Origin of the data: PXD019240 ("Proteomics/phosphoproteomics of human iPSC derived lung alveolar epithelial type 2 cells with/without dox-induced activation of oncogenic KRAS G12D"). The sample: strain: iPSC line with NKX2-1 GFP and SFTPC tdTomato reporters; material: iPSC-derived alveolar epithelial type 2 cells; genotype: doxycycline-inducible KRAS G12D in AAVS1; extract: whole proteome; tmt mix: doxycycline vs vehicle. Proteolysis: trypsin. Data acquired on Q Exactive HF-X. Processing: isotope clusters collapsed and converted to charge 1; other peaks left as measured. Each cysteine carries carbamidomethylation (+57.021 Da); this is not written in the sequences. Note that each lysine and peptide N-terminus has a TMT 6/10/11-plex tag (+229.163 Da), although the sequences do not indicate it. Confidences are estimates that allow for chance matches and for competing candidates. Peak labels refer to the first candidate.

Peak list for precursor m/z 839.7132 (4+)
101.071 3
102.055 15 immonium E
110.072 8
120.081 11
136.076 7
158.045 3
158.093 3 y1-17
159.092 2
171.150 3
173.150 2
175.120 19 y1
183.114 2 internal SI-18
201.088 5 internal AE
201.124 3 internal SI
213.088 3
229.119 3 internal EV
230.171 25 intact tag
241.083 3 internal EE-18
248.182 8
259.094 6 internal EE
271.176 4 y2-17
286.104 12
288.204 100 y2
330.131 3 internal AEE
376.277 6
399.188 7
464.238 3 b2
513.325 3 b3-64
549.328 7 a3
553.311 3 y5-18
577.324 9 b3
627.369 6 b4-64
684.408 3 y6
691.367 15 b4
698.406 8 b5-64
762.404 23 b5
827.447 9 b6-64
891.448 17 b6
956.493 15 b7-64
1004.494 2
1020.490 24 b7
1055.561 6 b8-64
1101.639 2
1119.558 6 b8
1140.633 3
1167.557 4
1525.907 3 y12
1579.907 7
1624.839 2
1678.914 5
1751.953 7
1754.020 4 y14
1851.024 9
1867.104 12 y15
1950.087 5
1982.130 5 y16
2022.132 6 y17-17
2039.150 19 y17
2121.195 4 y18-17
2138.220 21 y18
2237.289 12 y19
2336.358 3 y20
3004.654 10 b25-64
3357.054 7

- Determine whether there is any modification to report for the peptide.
  Yes, oxidation on M1.

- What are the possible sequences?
  M(+15.99)SINAEEVVVGDLVEVKGGDRIPADLR [99%]

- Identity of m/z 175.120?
  m/z 175.120, ion y1, the last residue (R), charge 1+.

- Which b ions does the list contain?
  b2, b3, b4, b5, b6, b7 and b8.

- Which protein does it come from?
  Sodium/potassium-transporting ATPase subunit alpha-1 (ATP1A1, P05023), residues 178 to 204.